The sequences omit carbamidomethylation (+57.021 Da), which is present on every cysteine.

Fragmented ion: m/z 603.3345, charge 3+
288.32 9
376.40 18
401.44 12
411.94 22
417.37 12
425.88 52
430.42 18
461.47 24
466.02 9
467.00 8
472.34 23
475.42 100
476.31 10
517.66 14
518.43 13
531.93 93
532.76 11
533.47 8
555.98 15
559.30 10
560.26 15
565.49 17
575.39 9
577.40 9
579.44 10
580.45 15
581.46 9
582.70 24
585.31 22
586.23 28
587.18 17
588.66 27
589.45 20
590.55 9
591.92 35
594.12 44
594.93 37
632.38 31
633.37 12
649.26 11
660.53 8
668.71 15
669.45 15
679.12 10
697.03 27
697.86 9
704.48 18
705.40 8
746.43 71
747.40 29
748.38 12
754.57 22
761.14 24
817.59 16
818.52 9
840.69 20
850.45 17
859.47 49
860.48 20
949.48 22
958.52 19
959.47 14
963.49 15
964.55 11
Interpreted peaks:
- y2 +IR, 288.32
- y3 +I, 401.44
- y4 +A, 472.34
- y5 +C, 632.38
- y6 +N, 746.43
- y7 +I, 859.47
- y7++, 430.42
- y8 +V, 958.52
- y10++ +EV, 594.12
- y14++, 840.69
- b6++, 376.40
- b7 +V, 850.45
- b7++, 425.88
- b8 +V, 949.48
- b8++, 475.42
- b9++ +I, 531.93
- b12++ +NCA, 704.48
- b13++ +I, 761.14
- b14++ +I, 817.59
- y5 M+1, 633.37
- y6 M+1, 747.40
- y7 M+1, 860.48
- y8 M+1, 959.47
Rank 1: KLQDHEVVINCAIIR 0.99
Molecular formula: C78H134N24O23S
Precursor error: +2.3 ppm
Matched intensity: 54%
Backbone bonds with an ion: 11 of 14
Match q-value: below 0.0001
Observed mass: 1806.982 Da
Stretches of unproven order: L2-H5

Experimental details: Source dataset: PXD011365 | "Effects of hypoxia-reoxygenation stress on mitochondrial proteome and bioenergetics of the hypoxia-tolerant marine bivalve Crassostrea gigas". Species sampled: Magallana gigas. Conditions of this sample: material: gill mitochondria; extract: phosphoprotein-enriched mitochondrial proteins. Proteins were digested with trypsin. The fragment scans are low resolution (about ±0.5 m/z).